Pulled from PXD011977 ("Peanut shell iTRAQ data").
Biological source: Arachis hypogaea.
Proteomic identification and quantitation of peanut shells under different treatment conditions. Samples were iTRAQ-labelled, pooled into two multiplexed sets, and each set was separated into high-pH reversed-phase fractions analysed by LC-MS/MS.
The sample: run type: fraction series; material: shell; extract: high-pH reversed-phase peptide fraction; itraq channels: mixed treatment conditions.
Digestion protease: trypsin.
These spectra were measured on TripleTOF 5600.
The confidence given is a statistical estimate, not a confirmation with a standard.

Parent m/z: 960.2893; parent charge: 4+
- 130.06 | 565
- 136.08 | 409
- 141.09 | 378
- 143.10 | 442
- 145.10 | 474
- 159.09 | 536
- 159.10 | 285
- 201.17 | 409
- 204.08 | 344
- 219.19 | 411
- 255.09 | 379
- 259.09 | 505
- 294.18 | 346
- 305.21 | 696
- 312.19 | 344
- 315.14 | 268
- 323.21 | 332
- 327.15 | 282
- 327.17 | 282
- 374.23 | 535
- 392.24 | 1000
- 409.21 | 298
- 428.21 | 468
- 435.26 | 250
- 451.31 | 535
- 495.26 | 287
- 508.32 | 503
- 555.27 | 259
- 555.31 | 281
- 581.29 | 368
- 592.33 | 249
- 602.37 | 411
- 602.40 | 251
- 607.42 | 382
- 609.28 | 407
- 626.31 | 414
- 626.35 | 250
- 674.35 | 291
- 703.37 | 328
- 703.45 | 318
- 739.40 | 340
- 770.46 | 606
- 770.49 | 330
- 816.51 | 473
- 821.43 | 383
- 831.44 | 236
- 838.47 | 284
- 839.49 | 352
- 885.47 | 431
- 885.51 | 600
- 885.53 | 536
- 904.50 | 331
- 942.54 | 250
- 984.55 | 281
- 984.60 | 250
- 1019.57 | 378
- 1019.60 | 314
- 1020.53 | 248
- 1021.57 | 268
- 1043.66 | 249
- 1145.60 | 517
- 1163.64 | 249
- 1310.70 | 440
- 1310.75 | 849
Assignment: [iTRAQ8plex]-SPITTTNWSATLPLTNEAIVIPTQVN[Deamidated]YVGK[iTRAQ8plex], 0.85
Modifications: an iTRAQ 8-plex tag on the N-terminus, deamidation on N26 and an iTRAQ 8-plex tag on K30; Elemental formula: C160[13C]14H281N41[15N]2O53; Mass error: +6.7 ppm; Matched intensity: 28%; Backbone bonds with an ion: 9 of 29
Explained peaks:
| m/z | ion |
|---|---|
| 136.08 | imm Y |
| 159.09 | imm W |
| 305.21 | cleaved tag |
| 392.24 | b1 |
| 451.31 | y1 |
| 555.27 | PLTNE internal |
| 602.37 | b3 |
| 607.42 | y3 |
| 626.31 | PLTNEA internal |
| 770.46 | y4 |
| 885.51 | y5 |
| 984.55 | y6 |
| 1019.57 | b7 |
| 1310.70 | y9 |